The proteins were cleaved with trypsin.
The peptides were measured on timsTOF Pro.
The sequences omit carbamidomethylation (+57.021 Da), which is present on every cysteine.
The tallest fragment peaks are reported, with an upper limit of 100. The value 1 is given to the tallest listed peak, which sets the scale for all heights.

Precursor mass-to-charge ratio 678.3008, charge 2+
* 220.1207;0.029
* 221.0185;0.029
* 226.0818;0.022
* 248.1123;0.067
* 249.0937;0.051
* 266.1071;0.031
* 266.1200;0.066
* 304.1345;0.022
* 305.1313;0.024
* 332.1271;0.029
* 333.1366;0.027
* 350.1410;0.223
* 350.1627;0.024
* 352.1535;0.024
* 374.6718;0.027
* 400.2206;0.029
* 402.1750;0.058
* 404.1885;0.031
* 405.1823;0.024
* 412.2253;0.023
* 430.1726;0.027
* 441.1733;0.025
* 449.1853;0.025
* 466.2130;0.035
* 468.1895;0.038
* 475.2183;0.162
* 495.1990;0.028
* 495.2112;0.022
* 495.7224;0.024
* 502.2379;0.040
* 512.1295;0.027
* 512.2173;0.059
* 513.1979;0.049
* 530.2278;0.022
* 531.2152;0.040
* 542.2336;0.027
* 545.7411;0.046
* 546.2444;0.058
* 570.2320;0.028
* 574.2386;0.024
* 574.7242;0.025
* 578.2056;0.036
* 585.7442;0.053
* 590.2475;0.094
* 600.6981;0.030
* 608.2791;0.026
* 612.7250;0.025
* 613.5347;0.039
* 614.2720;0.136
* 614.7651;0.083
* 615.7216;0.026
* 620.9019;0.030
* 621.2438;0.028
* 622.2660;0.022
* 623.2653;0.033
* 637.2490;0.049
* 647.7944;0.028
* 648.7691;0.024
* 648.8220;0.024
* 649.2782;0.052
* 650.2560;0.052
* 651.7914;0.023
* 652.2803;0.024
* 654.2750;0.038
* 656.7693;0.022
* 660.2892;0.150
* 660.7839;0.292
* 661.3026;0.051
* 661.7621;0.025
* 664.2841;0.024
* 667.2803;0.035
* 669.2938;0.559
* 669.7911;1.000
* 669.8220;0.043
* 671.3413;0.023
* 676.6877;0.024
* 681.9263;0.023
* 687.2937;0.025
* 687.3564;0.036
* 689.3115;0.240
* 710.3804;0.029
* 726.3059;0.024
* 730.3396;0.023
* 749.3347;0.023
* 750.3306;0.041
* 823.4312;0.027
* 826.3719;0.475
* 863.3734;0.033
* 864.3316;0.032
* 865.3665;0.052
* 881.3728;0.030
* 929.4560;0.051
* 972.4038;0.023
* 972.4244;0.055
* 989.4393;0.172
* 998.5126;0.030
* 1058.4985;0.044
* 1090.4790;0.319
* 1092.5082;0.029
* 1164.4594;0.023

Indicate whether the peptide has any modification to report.
No, there is none to report.

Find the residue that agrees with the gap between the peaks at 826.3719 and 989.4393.
The observed gap, 163.0674, agrees with the residue mass of tyrosine (Y), 163.0633.

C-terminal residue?
Arginine (R).

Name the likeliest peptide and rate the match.
QHTYHVDANDR - firm

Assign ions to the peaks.
248.1123 [b2-H2O+], 249.0937 [b2-NH3+], 266.1200 [b2+], 350.1410 [b3-NH3+], 374.6718 [b6-H2O++], 402.1750 [internal HTY], 404.1885 [y3+], 405.1823 [y7-NH3++], 468.1895 [b8-NH3++], 475.2183 [y4+], 495.2112 [y8++], 502.2379 [a4+], 512.2173 [b4-H2O+], 513.1979 [b4-NH3+], 530.2278 [b4+], 545.7411 [y9++], 546.2444 [y9++ iso1], 590.2475 [y5+], 614.2720 [y10++], 649.2782 [b5-H2O+], 650.2560 [b5-NH3+], 667.2803 [b5+], 669.2938 [prec-H2O++], 669.7911 [prec-NH3++], 689.3115 [y6+], 749.3347 [b6-NH3+], 826.3719 [y7+], 863.3734 [b7-H2O+], 881.3728 [b7+], 972.4038 [y8-NH3+], 989.4393 [y8+], 1090.4790 [y9+], 1164.4594 [b10-NH3+]

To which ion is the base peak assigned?
mz=669.7911; ion=prec-NH3++; description=the whole peptide after loss of ammonia

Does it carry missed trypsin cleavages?
None were missed.

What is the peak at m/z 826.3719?
What appears at m/z 826.3719 is y7+, namely the last 7 residues (HVDANDR), charge 1+.